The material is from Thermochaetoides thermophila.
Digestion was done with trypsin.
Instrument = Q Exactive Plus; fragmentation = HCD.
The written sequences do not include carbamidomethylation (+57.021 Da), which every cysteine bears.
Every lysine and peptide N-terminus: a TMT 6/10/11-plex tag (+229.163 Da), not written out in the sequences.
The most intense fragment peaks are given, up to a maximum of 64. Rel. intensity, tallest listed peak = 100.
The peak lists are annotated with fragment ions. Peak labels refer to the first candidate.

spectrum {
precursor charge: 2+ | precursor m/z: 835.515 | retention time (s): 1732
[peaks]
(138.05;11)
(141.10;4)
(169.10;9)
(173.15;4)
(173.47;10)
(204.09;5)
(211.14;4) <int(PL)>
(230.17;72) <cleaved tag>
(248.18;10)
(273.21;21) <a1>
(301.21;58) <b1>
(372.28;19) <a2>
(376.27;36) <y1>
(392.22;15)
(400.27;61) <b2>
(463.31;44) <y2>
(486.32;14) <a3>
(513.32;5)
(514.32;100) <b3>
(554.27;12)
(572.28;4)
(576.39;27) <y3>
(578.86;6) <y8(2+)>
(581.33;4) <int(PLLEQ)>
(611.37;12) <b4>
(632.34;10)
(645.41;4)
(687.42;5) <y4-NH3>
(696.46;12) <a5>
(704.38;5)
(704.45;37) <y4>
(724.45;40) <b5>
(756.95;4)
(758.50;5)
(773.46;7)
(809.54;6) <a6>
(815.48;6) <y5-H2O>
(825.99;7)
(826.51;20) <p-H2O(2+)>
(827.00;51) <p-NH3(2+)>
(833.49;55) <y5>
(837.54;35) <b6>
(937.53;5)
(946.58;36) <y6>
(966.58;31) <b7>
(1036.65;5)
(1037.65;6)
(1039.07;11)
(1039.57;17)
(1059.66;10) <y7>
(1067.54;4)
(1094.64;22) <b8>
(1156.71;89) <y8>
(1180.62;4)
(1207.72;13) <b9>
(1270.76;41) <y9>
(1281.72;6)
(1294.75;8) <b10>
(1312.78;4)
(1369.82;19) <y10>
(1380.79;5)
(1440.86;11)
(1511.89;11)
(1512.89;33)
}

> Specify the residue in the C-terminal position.
K, that is, lysine.

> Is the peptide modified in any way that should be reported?
No.

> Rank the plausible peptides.
1. AVNPLLEQLSK [0.99]

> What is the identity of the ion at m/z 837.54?
m/z 837.54 = b6; the first 6 residues (AVNPLL), charge 1+.

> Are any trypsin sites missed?
None were missed.

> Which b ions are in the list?
b1, b2, b3, b4, b5, b6, b7, b8, b9 and b10.

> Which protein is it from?
Peptide hydrolase (CTHT_0036100, G0S799, Chaetomium thermophilum), residues 104 to 114.